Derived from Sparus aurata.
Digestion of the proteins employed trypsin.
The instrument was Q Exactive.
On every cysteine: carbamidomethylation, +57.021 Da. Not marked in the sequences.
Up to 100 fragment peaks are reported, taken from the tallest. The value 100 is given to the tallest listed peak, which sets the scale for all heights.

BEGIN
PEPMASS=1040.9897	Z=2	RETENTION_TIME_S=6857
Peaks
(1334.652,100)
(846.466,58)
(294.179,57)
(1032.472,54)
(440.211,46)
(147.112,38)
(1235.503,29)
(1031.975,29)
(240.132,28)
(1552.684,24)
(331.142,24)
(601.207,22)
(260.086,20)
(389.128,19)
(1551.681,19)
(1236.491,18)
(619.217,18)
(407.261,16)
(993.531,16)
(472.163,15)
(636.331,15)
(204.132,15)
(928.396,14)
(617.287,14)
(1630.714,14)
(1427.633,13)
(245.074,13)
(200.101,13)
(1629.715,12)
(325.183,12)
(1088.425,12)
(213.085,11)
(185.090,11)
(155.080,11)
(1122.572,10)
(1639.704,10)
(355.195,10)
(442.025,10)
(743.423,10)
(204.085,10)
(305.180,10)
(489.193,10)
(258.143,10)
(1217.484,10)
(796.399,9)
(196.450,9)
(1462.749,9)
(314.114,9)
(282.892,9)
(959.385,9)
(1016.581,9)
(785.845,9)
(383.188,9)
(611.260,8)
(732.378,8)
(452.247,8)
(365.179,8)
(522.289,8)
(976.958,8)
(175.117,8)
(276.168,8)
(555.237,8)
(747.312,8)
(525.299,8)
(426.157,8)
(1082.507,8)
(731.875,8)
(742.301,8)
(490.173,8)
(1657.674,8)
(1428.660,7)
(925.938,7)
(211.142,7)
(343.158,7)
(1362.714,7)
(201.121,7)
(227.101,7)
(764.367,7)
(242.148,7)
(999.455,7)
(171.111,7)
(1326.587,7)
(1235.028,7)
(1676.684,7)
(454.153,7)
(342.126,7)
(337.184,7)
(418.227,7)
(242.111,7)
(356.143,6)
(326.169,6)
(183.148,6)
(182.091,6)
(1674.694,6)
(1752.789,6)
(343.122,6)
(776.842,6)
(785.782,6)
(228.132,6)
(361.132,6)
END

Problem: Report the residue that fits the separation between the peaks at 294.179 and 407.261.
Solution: The match is leucine or isoleucine (L/I): gap 113.082, residue mass 113.084.

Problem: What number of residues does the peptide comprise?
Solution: 18 residues in total.

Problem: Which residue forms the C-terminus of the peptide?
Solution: Lysine, written K.

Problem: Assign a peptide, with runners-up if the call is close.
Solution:
- ETSGDEKPDEFPINDIFK, 0.99

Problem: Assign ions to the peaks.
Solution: 147.112 -> y1, 183.148 -> int. PI-CO, 211.142 -> int. PI, 213.085 -> b2-H2O, 228.132 -> int. IN, 240.132 -> int. EK-H2O, 245.074 -> int. DE, 258.143 -> int. EK, 260.086 -> int. SGD, 276.168 -> y2-H2O, 294.179 -> y2, 325.183 -> int. PIN, 337.184 -> int. EKP-H2O, 342.126 -> int. PDE, 343.158 -> int. IND, 355.195 -> int. EKP, 361.132 -> int. TSGD, 389.128 -> int. SGDE, 407.261 -> y3, 440.211 -> int. PIND, 472.163 -> b5-H2O, 489.193 -> int. PDEF, 490.173 -> b5, 522.289 -> y4, 601.207 -> b6-H2O, 619.217 -> b6, 636.331 -> y5, 731.875 -> y12++, 732.378 -> y12++ 13C, 747.312 -> b7, 796.399 -> y13++, 846.466 -> y7, 925.938 -> y16++, 959.385 -> b9, 993.531 -> y8, 1031.975 -> p-H2O++, 1032.472 -> p-NH3++, 1088.425 -> b10, 1122.572 -> y9, 1217.484 -> b11-H2O, 1235.503 -> b11, 1334.652 -> y11, 1427.633 -> b13-H2O, 1462.749 -> y12, 1657.674 -> b15-NH3, 1674.694 -> b15

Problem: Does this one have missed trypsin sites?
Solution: No site was missed.

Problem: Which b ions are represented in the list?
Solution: b5, b6, b7, b9, b10, b11 and b15.

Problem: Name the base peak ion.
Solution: The ion observed at m/z 1334.652 is y11. It represents the last 11 residues (PDEFPINDIFK), charge 1+.